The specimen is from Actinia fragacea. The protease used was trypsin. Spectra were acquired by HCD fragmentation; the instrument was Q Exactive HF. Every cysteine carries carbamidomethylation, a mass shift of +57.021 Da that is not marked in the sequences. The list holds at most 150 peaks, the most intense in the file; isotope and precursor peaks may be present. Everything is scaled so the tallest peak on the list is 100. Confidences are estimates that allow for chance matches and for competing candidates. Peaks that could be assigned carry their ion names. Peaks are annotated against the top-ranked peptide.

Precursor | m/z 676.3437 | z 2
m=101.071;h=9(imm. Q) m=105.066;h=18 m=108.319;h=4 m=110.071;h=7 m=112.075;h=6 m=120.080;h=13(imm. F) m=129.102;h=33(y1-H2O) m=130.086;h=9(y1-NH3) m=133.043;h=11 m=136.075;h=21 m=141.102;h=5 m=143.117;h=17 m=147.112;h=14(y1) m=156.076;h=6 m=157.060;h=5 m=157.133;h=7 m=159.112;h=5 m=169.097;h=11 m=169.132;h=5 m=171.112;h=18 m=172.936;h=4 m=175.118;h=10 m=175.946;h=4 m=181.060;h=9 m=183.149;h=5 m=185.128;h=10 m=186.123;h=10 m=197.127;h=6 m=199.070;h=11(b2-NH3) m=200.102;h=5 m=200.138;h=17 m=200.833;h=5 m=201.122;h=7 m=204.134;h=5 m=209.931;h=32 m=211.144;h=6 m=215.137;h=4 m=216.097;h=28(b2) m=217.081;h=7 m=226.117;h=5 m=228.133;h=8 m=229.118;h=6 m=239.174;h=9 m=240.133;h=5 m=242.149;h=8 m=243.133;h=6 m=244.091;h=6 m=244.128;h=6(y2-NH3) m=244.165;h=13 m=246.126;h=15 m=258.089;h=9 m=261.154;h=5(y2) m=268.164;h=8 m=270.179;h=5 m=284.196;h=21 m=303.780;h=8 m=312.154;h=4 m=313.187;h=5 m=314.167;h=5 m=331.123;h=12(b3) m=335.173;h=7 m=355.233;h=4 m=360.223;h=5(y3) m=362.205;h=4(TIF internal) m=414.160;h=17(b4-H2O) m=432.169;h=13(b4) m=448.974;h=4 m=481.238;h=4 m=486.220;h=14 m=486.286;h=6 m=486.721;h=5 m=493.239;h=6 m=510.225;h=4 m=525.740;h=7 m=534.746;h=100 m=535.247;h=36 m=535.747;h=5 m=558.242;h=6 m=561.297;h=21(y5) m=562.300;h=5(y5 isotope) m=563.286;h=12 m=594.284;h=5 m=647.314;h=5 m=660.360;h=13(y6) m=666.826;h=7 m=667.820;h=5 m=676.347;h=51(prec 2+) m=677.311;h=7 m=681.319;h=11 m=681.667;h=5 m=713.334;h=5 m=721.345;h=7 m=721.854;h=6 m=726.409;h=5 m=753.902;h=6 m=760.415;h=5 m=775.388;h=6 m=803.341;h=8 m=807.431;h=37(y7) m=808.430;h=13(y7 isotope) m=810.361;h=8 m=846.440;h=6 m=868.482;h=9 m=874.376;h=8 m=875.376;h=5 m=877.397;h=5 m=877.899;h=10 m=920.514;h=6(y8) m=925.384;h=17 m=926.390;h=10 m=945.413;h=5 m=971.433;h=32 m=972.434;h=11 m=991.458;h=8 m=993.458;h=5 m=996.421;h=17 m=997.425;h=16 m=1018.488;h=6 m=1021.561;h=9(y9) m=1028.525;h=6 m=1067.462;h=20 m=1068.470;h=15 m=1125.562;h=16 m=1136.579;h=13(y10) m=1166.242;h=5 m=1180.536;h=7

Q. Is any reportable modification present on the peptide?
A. No, there is none to report.

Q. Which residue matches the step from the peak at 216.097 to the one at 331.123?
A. A residue mass of 115.027, that of aspartate (D), matches the observed gap of 115.026.

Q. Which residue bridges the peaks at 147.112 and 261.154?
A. It works out to 114.042, which fits asparagine (N) (residue mass 114.043).

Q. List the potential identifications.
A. SQDTIFVSNVNK
Est. probability: 0.99

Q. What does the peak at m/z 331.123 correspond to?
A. The peak at m/z 331.123 is b3: the first 3 residues (SQD), charge 1+.